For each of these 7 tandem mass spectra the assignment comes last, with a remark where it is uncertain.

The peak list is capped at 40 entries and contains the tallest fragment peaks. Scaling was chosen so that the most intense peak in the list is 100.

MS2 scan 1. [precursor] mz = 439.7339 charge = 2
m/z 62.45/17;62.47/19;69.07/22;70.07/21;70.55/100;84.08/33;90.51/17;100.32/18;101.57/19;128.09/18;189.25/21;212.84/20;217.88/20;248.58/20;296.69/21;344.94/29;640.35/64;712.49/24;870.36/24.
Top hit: THSHLQR
Probability correct: 0.50
Not ruled out: something else - 0.50
Labelled peaks:
640.35,y5

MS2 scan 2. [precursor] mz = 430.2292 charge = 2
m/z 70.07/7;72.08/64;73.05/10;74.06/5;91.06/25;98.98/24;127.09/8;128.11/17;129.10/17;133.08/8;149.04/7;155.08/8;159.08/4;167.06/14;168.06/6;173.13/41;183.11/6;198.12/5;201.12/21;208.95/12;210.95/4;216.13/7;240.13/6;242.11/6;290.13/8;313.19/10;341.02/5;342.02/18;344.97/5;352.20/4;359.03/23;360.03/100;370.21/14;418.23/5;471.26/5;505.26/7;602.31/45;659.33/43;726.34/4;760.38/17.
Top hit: VTGPSKPSS
Probability correct: 0.99
Modifications: none; Molecular formula: C36H62N10O14; Cleavage: one end was not made by the enzyme
Labelled peaks:
290.13,y3
418.23,y4
505.26,y5
602.31,y6
659.33,y7
760.38,y8
201.12,b2
183.11,b2-H2O
240.13,b3-H2O
173.13,a2
127.09,int GP-CO
155.08,int GP
159.08,int TG
198.12,int SK-H2O
216.13,int SK
242.11,int GPS
313.19,int PSK
370.21,int GPSK
70.07,immonium P
72.08,immonium V
74.06,immonium T

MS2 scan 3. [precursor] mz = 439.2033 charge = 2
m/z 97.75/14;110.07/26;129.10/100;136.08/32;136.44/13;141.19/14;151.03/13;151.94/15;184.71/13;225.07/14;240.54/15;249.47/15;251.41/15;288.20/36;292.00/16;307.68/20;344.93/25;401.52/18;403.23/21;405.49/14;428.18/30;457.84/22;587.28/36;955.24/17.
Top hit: no confident match

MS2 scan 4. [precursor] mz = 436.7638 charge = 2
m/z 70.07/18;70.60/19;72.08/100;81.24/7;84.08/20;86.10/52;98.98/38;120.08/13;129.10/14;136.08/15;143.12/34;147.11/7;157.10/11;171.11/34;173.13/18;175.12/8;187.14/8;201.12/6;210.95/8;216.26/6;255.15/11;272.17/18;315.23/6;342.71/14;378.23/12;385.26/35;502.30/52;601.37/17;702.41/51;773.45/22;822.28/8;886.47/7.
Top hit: unidentified

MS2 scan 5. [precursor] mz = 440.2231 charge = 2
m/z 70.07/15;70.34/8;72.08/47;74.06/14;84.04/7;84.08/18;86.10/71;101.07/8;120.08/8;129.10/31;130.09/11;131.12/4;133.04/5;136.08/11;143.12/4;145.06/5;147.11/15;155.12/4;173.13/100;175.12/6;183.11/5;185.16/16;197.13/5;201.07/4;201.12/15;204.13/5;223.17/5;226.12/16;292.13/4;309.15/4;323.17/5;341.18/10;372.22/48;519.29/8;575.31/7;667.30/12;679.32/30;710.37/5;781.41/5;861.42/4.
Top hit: none found

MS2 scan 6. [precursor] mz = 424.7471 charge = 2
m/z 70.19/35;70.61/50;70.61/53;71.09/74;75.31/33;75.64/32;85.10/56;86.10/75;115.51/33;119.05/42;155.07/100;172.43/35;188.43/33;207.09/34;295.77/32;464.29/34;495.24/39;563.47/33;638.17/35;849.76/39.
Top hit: VLGDAFVK
Probability correct: 0.50
Not ruled out: something else - 0.50
Labelled peaks:
464.29,y4
86.10,immonium L/I

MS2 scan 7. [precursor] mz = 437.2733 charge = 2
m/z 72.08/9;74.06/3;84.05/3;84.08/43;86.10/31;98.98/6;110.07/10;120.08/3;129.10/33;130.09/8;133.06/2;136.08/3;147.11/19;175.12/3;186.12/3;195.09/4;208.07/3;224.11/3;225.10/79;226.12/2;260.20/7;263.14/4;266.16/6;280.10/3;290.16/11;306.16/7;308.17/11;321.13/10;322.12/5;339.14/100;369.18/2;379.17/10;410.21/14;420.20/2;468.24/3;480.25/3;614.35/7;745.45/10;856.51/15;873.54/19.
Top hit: KGS[+27.9949]ITVIK
Probability correct: 0.45
Not ruled out: KGSIT[+27.9949]VIK - 0.15; something else - 0.40
The peaks do not settle the modification site.
Labelled peaks under the best match:
147.11,y1
260.20,y2
745.45,y7
186.12,b2
614.35,b6
129.10,y1-H2O
130.09,y1-NH3
873.54,prec
72.08,immonium V
74.06,immonium T
84.08,immonium K-NH3
86.10,immonium L/I

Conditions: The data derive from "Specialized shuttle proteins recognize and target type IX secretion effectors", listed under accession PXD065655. Source species: Flavobacterium johnsoniae. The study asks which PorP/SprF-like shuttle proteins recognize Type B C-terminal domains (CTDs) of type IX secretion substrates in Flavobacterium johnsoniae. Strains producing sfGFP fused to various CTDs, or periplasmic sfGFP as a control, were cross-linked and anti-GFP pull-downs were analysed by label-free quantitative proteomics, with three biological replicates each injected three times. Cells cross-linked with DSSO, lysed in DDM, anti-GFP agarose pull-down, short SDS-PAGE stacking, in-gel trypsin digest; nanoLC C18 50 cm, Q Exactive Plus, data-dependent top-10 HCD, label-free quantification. Sample conditions: strain: CJ1827 (streptomycin-resistant derivative of ATCC 17061); material: cell lysate; medium: Casitone Yeast Extract (CYE); extract: anti-GFP co-immunoprecipitation after DSSO cross-linking. The protease here was trypsin. Instrument = Q Exactive Plus. The peak lists were processed by MaxQuant, which moves fragments of known charge to their 1+ m/z.